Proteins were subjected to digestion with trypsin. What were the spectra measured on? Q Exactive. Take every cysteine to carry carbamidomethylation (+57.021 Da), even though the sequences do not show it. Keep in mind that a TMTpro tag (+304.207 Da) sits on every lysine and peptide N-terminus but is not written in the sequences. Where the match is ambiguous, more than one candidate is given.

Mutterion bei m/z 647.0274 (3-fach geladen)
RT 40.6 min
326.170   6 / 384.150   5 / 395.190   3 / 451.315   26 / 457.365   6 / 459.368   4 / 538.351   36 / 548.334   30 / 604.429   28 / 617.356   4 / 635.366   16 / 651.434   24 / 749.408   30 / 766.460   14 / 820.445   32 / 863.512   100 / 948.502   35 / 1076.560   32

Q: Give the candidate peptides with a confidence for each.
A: GSVSNAQQPDLSK
Conf.: firm, 99%
Other candidates: none

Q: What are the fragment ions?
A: y5 (863.512), y2 (538.351), b7 (948.502), b8 (1076.560), b6 (820.445), b3 (548.334), b5 (749.408), y1 (451.315), y3 (651.434), b4 (635.366), y4 (766.460), PDL internal (326.170), b4-H2O (617.356)